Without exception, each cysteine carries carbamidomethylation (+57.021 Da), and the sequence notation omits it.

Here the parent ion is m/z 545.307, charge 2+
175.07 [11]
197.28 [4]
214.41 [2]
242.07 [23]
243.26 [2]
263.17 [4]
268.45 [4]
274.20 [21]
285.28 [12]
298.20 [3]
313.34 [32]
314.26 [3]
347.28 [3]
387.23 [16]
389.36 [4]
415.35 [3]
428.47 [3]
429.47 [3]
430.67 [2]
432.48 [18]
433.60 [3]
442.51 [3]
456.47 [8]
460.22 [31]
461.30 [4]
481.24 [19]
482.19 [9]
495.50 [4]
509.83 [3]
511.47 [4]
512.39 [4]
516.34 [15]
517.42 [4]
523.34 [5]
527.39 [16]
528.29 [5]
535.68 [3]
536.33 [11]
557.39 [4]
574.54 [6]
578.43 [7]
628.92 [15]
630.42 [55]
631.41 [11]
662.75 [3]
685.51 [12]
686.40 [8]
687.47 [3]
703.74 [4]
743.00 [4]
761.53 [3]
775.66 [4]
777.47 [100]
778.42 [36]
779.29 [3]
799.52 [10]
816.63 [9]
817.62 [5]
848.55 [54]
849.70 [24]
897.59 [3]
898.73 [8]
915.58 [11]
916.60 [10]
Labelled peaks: 175.07 = y(1), 274.20 = y(2), 387.23 = y(3), 516.34 = y(4), 630.42 = y(5), 777.47 = y(6), 848.55 = y(7), 481.24 = y(8)(2+), 509.83 = y(9)(2+), 242.07 = b(3), 313.34 = b(4), 460.22 = b(5), 816.63 = b(8), 915.58 = b(9), 557.39 = b(6)-NH3, 685.51 = b(7)-H2O, 799.52 = b(8)-NH3, 897.59 = b(9)-H2O, 285.28 = a(4), 536.33 = precursor-H2O(2+), 461.30 = b(5) isotope, 517.42 = y(4) isotope, 631.41 = y(5) isotope, 778.42 = y(6) isotope, 817.62 = b(8) isotope, 849.70 = y(7) isotope
Best match: AGLAFNELVR
Certainty: secure, 99%
Close rivals: nothing close
Mods: none
Elemental formula: C49H80N14O14
Share of listed intensity explained: 73%
From protein: Urocanate hydratase (hutU, Q1D4A7)
Residues: 415-424
Species: Myxococcus xanthus

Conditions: The biological material was derived from Myxococcus xanthus DK 1622. Recorded for this sample: strain: DK1622; material: colony cells from interaction zone; medium: CTT agar (1.5%); pairing: wild type with wild type (non-boundary); genotype: wild type. Enzyme: trypsin. These are CID spectra acquired on LTQ Orbitrap Velos. Low-resolution MS/MS; allow 0.5 m/z on fragment masses.